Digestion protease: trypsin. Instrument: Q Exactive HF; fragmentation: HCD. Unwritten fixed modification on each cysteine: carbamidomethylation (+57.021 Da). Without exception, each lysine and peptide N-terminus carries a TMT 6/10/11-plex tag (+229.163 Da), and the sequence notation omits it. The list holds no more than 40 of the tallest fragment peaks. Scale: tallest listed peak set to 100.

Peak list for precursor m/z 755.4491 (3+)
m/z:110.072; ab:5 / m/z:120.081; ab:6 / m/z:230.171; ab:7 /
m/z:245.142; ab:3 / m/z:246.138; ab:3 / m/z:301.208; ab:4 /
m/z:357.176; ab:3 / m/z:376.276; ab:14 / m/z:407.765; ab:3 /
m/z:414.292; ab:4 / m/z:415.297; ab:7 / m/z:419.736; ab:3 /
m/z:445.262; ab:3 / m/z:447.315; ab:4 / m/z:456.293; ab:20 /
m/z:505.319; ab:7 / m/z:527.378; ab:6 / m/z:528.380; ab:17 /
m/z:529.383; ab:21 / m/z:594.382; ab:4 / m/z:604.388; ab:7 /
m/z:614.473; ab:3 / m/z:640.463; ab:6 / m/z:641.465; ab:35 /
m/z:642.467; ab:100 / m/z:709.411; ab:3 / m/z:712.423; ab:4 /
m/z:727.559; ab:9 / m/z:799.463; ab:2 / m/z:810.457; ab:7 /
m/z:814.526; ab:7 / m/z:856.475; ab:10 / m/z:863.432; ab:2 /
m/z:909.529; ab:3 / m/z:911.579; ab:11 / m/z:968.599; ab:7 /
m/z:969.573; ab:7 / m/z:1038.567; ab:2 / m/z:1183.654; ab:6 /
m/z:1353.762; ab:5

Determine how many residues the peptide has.
18 residues.

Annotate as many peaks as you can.
376.28 y1
505.32 y2
604.39 y3
814.53 y5
407.77 y5^2+
911.58 y6
456.29 y6^2+
968.60 y7
445.26 b2
712.42 b5
856.48 b7
1183.65 b10
1353.76 b12
230.17 intact tag

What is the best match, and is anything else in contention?
* NTPGLSGLVDLGPPLVEK: 99%

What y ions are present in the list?
y1, y2, y3, y5, y6 and y7.

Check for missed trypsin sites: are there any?
No missed sites.

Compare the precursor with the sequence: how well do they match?
theoretical_mz=755.4471; error=+2.7 ppm.

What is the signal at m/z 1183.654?
Peak at m/z 1183.654, assigned b10: the first 10 residues (NTPGLSGLVD), charge 1+.